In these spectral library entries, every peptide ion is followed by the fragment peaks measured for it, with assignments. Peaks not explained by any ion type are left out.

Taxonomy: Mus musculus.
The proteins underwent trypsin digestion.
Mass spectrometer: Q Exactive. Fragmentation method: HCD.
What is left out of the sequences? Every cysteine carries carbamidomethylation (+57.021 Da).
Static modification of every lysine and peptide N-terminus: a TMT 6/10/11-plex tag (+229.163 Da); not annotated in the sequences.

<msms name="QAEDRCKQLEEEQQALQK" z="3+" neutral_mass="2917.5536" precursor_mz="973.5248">
<mz>230.17 330.23 358.23 376.28 487.31 504.33 558.31 617.42 673.33 688.45 816.52 927.55 1073.61 1151.58 1202.66</mz>
<intensity>100 11 21 52 15 31 11 24 36 22 13 10 8 7 9</intensity>
<annotation>"whole tag" "a1" "b1" "y1" "y2-NH3" "y2" "b3" "y3" "b4" "y4" "y5" "y6-NH3" "y7" "b15 2+" "y8"</annotation>
</msms>
Probability: 0.99

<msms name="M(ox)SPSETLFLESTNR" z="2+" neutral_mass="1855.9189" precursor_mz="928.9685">
<mz>120.08 158.09 175.12 230.17 272.14 377.21 400.24 477.24 713.37 719.37 814.42 866.44 896.97 1074.56 1080.57 1316.69 1317.70 1393.69 1480.73</mz>
<intensity>11 8 18 91 8 11 29 32 14 6 11 6 100 9 7 6 7 24 10</intensity>
<annotation>"imm F" "y1-NH3" "y1" "whole tag" "y2-NH3" "b1" "b2-CH4SO" "y4" "b5-CH4SO" "y6" "b6-CH4SO" "y7" "p-CH4SO 2+" "b8-CH4SO" "y9" "b10-CH4SO" "b10-CH4SO M+1" "y12" "y13"</annotation>
</msms>
Probability: 0.99